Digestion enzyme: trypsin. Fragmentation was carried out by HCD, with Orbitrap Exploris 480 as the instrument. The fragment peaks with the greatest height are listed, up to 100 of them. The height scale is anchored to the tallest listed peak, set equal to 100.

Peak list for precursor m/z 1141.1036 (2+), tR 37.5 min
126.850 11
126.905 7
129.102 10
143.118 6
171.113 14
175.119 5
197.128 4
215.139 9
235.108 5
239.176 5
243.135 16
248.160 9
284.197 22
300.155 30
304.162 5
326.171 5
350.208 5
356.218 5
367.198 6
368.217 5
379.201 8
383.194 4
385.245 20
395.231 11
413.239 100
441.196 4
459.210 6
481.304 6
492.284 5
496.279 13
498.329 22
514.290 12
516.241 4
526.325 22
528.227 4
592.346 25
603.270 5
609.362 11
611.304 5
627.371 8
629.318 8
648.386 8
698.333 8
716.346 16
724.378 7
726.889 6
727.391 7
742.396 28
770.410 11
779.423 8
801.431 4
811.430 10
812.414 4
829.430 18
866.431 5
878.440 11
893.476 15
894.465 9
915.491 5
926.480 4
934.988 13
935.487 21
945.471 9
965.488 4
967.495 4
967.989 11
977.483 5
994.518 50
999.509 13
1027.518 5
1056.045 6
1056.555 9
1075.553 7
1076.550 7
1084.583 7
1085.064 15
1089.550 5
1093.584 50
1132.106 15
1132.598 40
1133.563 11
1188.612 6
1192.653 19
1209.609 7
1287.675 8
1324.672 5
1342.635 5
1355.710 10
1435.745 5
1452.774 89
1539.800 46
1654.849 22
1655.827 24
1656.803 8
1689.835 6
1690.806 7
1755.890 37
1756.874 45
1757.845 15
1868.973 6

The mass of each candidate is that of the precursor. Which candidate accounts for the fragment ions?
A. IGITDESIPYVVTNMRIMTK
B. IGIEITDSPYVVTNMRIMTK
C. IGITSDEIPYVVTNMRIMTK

B; IGIEITDSPYVVTNMRIMTK. Counting the matched b and y ions gives 24 for A, 32 for B and 23 for C.

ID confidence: near certain, 99%
Labelled peaks: 413.239 [b4] | 1452.774 [y12] | 1093.584 [y9] | 994.518 [y8] | 1539.800 [y13] | 1132.598 [parent-NH3++] | 1755.890 [y15] | 300.155 [internal-GIE] | 742.396 [b7] | 526.325 [b5] | 498.329 [a5] | 1654.849 [y14] | 284.197 [b3] | 385.245 [a4] | 1192.653 [y10] | 829.430 [b8] | 243.135 [internal-IE] | 893.476 [y7] | 1132.106 [parent-H2O++] | 171.113 [b2] | 999.509 [y17++] | 934.988 [y16++] | 395.231 [b4-H2O] | 770.410 [y13++] | 878.440 [y15++] | 609.362 [b6-H2O] | 129.102 [y1-H2O] | 811.430 [b8-H2O] | 1355.710 [y11] | 215.139 [internal-IT] | 1056.555 [y18++ isotope] | 248.160 [y2] | 648.386 [y5] | 627.371 [b6] | 779.423 [y6] | 379.201 [y3] | 1287.675 [b12] | 724.378 [b7-H2O] | 1076.550 [y9-NH3] | 727.391 [y12++ isotope] | 1075.553 [y19-H2O++] | 459.210 [internal-EITD] | 1868.973 [y16] | 1188.612 [b11] | 143.118 [a2] | 1056.045 [y18++] | 726.889 [y12++] | 1089.550 [b10] | 1435.745 [y12-NH3] | 977.483 [y8-NH3] | 356.218 [internal-IEI] | 492.284 [y4] | 926.480 [b9] | 801.431 [a8] | 197.128 [internal-IT-H2O]
Likely interfering peptide: SFLPTIFEHPYEIDPKYGK [z=2] - 235.108 [b2] | 367.198 [y3] | 592.346 [y5] | 935.487 [b8] | 1209.609 [y10]